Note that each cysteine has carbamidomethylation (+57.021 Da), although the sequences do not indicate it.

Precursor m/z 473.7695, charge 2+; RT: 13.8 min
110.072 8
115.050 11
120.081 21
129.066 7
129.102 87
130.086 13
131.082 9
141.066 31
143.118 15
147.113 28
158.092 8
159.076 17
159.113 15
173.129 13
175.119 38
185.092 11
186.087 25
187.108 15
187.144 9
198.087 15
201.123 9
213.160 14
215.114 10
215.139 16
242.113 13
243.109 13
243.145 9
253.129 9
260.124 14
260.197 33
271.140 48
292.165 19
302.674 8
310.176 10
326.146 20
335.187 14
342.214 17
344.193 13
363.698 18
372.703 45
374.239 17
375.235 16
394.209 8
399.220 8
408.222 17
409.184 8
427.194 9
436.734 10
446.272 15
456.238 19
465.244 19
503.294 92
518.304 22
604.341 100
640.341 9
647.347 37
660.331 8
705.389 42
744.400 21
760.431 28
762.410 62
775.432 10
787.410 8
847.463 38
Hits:
1. VSLETK[GG]R - 0.90
Mods: a diglycine remnant of ubiquitin on K6; Theoretical neutral mass: 945.5243 Da; Precursor mass error: +0.1 ppm; Bonds covered: 5 of 6; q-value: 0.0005; Taxon: Phaffia rhodozyma; Measured neutral mass: 945.524 Da
What each peak is: 175.119 -> y1+ | 518.304 -> y3+ | 647.347 -> y4+ | 760.431 -> y5+ | 847.463 -> y6+ | 187.108 -> b2+ | 158.092 -> y1-NH3+ | 159.113 -> a2+

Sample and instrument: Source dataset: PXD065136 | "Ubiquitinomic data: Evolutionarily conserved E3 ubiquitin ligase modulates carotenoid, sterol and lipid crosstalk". The sample derives from Phaffia rhodozyma. The sample: strain: CBS 6938; material: cells; time: 12 h culture; extract: K-ε-GG ubiquitin remnant peptide enrichment. Digestion protease: trypsin. Mass spectrometer Q Exactive HF-X, fragmentation HCD.